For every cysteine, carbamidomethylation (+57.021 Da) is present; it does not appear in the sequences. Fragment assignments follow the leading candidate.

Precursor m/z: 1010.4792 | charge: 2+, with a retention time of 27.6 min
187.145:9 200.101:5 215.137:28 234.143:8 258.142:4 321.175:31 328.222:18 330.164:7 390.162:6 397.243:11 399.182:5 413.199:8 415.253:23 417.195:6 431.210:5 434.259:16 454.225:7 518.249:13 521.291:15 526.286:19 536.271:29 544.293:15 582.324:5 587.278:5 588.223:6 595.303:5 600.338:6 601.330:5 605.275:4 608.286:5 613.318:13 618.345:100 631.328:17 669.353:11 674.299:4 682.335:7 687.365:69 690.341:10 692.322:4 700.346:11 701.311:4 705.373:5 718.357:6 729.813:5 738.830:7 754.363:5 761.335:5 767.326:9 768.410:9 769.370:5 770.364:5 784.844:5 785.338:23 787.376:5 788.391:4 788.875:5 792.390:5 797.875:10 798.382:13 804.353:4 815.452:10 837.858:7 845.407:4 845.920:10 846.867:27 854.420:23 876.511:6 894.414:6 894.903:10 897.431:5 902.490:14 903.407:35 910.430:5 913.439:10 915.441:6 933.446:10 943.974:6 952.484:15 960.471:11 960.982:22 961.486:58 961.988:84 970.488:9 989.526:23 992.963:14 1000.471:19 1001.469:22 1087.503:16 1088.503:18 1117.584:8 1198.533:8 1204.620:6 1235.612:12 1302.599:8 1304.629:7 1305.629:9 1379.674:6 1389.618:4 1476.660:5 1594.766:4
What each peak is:
y2: 234.14
y3: 321.18
y4: 434.26
y5: 521.29
y6: 618.35
y7: 785.34
y8: 913.44
y9: 1000.47
y10: 1087.50
y11(2+): 608.29
y12: 1302.60
y13: 1389.62
y14: 1476.66
y14(2+): 738.83
y16(2+): 846.87
y17(2+): 903.41
b2: 215.14
b3: 328.22
b4: 415.25
b5: 544.29
b6: 631.33
b7: 718.36
b9: 933.45
b12: 1235.61
y6-H2O: 600.34
y7-H3PO4: 687.37
y7-H2O: 767.33
y8-H3PO4: 815.45
y9-H3PO4: 902.49
y10-H3PO4: 989.53
y11-H3PO4: 1117.58
y11-NH3: 1198.53
y12-H3PO4: 1204.62
y14-H2O(2+): 729.81
y15-H3PO4(2+): 754.36
y16-H3PO4: 1594.77
y16-H3PO4(2+): 797.88
y16-H2O(2+): 837.86
y17-H3PO4(2+): 854.42
y17-H2O(2+): 894.41
y17-NH3(2+): 894.90
b4-H2O: 397.24
b5-H2O: 526.29
b6-H2O: 613.32
b7-H2O: 700.35
b8-H2O: 787.38
b9-H2O: 915.44
b13-H3PO4: 1304.63
b15-H2O(2+): 784.84
a2: 187.15
p-H3PO4(2+): 961.49
p-H2O(2+): 1001.47
int. LSE: 330.16
int. SSSQ: 390.16
int. LSES: 417.20
y16-H3PO4(2+) iso1: 798.38
p-H3PO4(2+) iso1: 961.99
y10 iso1: 1088.50
b13-H3PO4 iso1: 1305.63
Candidates:
1. TLLSESSSQSSKS(ph)PSLSSK | near certain
Precursor mass error: +1.5 ppm | Backbone bonds with an ion: 16 of 18 | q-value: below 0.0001 | Protein match: Ubiquitin carboxyl-terminal hydrolase 24 (USP24, Q9UPU5) | Location: 1129-1147 | Taxon: Homo sapiens | Residues the ladder does not order: T1-L2, S18-K19

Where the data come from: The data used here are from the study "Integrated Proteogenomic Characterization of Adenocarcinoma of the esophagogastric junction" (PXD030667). Organism of origin: Homo sapiens. Proteogenomic study of adenocarcinoma of the esophagogastric junction (AEG), profiling the proteome and phosphoproteome of tumor tissues and paired normal adjacent tissues from 103 untreated patients. Tumor versus normal differences and proteomic subtypes of tumors were examined. The digest was prepared with trypsin. Data were collected on autoflex.